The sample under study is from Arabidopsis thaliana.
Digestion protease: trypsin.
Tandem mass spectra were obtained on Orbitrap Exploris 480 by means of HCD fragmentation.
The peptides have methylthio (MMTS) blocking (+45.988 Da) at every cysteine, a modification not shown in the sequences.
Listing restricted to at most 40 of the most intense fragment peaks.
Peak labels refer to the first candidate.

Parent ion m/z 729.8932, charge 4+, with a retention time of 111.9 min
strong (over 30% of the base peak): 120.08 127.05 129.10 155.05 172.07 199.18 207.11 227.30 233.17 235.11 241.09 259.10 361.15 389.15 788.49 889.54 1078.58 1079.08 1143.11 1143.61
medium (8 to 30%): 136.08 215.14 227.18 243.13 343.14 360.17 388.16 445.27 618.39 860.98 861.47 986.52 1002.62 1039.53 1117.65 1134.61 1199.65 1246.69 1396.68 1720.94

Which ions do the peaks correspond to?
618.39 is y5; 788.49 is y7 +GL; 889.54 is y8 +T; 445.27 is y8++; 1002.62 is y9 +L; 1117.65 is y10 +D; 1246.69 is y11 +E; 1720.94 is y15; 860.98 is y15++; 986.52 is y17++ +NH; 1078.58 is y19++ +AI; 1143.11 is y20++ +E; 1199.65 is y21++ +L; 172.07 is b2 +GN; 259.10 is b3 +S; 129.10 is y1-H2O; 155.05 is b2-NH3; 241.09 is b3-H2O; 388.16 is b4-H2O; 389.15 is b4-NH3; 199.18 is internal-IL-CO; 207.11 is internal-SF-CO; 215.14 is internal-LT; 227.18 is internal-IL; 235.11 is internal-SF; 243.13 is internal-LE; 120.08 is immonium F; 136.08 is immonium Y; 861.47 is y15++ iso1; 1079.08 is y19++ iso1; 1143.61 is y20++ iso1

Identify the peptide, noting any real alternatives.
GNSFILEAINHPTYLEDLTGLTELKK
Match confidence: 0.90

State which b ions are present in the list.
b2 and b3.

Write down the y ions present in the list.
y5, y7, y8, y9, y10, y11, y15, y17, y19, y20 and y21.

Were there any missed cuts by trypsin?
1; cleavage was missed after K25.